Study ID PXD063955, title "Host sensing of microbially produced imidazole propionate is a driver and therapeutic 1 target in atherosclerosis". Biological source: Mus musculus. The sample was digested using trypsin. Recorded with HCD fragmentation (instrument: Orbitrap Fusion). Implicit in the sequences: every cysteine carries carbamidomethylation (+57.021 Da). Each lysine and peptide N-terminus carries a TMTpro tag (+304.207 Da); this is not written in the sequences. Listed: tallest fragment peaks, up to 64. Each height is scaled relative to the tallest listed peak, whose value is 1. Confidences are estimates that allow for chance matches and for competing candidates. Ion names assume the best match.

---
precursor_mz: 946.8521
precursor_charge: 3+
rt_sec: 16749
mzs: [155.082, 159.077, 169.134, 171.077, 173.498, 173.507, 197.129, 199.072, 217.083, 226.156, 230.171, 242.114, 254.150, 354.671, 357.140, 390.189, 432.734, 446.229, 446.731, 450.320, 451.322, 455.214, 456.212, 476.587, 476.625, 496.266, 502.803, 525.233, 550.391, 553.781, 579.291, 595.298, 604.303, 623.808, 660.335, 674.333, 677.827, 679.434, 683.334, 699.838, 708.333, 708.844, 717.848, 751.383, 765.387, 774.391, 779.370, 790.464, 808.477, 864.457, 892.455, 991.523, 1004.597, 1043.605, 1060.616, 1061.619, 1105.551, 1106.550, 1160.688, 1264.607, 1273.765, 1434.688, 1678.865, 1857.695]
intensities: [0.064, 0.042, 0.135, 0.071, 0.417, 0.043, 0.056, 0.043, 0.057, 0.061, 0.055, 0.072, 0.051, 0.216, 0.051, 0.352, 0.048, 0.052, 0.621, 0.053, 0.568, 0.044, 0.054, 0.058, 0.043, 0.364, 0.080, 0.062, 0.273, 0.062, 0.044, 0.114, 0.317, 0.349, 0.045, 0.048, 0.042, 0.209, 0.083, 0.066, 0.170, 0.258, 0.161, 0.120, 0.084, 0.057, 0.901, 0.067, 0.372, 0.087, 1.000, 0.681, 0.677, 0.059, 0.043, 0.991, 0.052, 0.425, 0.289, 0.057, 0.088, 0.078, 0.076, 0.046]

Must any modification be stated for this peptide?
Nope.

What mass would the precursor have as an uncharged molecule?
Neutral mass = 3 × (m/z − 1.00728) = 2837.534 Da.

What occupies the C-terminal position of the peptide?
K (lysine).

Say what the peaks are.
155.082 is int(GP), 159.077 is int(TG), 169.134 is int(PV-CO), 197.129 is int(PV), 199.072 is int(DT-H2O), 217.083 is int(DT), 254.150 is int(VGP), 451.322 is y_1, 455.214 is int(PVEE), 502.803 is y_6 2+, 550.391 is y_2, 579.291 is b_3, 679.434 is y_3, 708.333 is b_4, 779.370 is b_5, 790.464 is y_4-H2O, 808.477 is y_4, 864.457 is a_6, 892.455 is b_6, 991.523 is b_7, 1004.597 is y_6, 1043.605 is y_7-H2O, 1061.619 is y_7, 1106.550 is b_8, 1160.688 is y_8, 1273.765 is y_9, 1434.688 is b_12-H2O, 1678.865 is b_14

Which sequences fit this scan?
GGCEAIVDTGTSLLVGPVEEVK
Reliability: secure, 99%

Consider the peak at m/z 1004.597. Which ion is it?
m/z 1004.597, ion y_6, the last 6 residues (PVEEVK), charge 1+.